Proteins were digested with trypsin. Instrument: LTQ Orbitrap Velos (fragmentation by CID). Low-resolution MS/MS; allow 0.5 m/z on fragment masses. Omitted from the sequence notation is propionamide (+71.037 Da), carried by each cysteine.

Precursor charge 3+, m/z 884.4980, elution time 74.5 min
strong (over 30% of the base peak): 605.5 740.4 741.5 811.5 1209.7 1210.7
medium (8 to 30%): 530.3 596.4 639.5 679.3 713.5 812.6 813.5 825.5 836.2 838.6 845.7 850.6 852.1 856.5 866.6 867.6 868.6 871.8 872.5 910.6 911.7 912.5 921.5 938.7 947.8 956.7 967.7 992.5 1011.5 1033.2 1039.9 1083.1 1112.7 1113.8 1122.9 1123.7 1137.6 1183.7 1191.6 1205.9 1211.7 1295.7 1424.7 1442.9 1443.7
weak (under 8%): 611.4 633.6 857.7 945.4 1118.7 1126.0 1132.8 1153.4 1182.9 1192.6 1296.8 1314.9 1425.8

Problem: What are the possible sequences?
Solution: LKPGDEVLTLAASFPTTVAPIIQNR, 99%

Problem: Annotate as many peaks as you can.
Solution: 811.5 (y7) | 740.4 (y6) | 1209.7 (y11) | 1210.7 (y11+i) | 741.5 (y6+i) | 910.6 (y8) | 812.6 (y7+i) | 1442.9 (b14) | 911.7 (y8+i) | 956.7 (b19(2+)) | 679.3 (y12(2+)) | 1011.5 (y9) | 1205.9 (y23(2+)) | 1112.7 (y10) | 1295.7 (b13) | 1137.6 (b11) | 921.5 (b18(2+)) | 639.5 (b13-H2O(2+)) | 1424.7 (b14-H2O) | 530.3 (y4) | 1113.8 (y10+i) | 1191.6 (y11-H2O or b12-NH3) | 871.8 (b17(2+)) | 1296.8 (b13+i) | 1425.8 (b14-H2O+i)